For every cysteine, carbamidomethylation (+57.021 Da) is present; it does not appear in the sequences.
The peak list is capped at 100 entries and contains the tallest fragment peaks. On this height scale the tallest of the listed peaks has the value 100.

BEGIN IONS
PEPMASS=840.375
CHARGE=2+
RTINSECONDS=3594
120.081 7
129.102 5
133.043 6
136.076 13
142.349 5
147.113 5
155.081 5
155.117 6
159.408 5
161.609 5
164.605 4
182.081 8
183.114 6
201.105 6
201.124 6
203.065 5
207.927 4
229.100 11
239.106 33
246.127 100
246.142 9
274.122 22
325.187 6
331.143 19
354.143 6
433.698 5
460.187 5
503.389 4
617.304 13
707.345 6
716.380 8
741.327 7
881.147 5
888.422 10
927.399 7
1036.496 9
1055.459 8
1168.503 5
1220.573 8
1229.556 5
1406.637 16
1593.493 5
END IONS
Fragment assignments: 182.081 is y1 | 617.304 is y5 | 716.380 is y6 | 888.422 is y8 | 1220.573 is y11 | 1406.637 is y13 | 274.122 is b2 | 331.143 is b3 | 460.187 is b4 | 741.327 is b14-NH3 2+ | 133.043 is a1 | 246.127 is a2 | 120.081 is Imm-F | 136.076 is Imm-Y
Peptide candidates:
1) CIGEGQFGDVHQGIY [0.99]
Molecular formula: C73H106N20O24S
Theoretical neutral mass: 1678.7410 Da
Explained intensity: 56%
Bond coverage: 7 of 14
Protein's organism: Homo sapiens
Observed mass: 1678.735 Da
Peptide ends: one end was not made by the enzyme

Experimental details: The sample material stems from Homo sapiens. The sample: strain: SMS-CTR; material: rhabdomyosarcoma cell line; genotype: HRAS Q61K mutant; extract: multiplexed kinase inhibitor bead enrichment. The peptides come from proteins digested with trypsin. Instrument used: Q Exactive HF. Fragmentation used: HCD.